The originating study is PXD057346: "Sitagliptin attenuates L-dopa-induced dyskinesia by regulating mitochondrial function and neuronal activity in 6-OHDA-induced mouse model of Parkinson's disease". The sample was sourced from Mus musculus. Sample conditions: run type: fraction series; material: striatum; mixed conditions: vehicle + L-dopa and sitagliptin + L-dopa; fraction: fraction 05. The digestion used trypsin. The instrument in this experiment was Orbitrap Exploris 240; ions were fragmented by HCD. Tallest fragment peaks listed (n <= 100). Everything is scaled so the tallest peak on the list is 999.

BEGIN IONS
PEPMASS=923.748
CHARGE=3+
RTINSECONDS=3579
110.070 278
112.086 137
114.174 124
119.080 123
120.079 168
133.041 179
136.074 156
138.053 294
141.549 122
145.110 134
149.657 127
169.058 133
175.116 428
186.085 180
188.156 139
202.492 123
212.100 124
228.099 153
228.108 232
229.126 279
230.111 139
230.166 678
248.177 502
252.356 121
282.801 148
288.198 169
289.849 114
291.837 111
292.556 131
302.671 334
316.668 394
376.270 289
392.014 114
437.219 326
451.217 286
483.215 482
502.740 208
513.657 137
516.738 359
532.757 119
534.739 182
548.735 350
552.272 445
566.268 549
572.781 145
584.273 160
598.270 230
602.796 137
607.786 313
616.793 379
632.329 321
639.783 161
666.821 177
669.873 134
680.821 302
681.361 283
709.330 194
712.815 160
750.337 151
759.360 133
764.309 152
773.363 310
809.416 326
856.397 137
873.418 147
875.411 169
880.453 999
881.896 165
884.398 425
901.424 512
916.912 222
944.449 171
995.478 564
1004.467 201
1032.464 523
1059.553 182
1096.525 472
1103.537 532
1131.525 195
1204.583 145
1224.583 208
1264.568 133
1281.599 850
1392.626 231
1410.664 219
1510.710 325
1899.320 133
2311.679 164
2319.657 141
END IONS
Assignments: imm. R-NH3 112.086, imm. F 120.079, imm. Y 136.074, y1 175.116, intact tag 230.166, y2 288.198, b3^2 316.668, b6^2 483.215, b7^2 548.735, b8^2 598.270, b3 632.329, b9-H2O^2 639.783, y5-CH4SO 681.361, b10^2 712.815, y6-CH4SO 809.416, y6-NH3 856.397, y6 873.418, y7-CH4SO 880.453, b6-CH4SO 901.424, y7 944.449, y8-CH4SO 995.478, b7-CH4SO 1032.464, y9-CH4SO 1096.525, b8-CH4SO 1131.525, y10-CH4SO 1224.583, y11-CH4SO 1281.599, y13-CH4SO 1510.710
Peptide candidates:
* [TMT6plex]-MRDM[Oxidation]GEMVTQGQTDAQYM[Oxidation]FLR [strong]
Theoretical neutral mass: 2768.2593 Da; Explained intensity: 42%; Backbone bonds with an ion: 9 of 20; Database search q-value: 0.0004; Residues the ladder does not order: M1-D3, M4-E6, T9-Q10, G11-D14, Q16-F19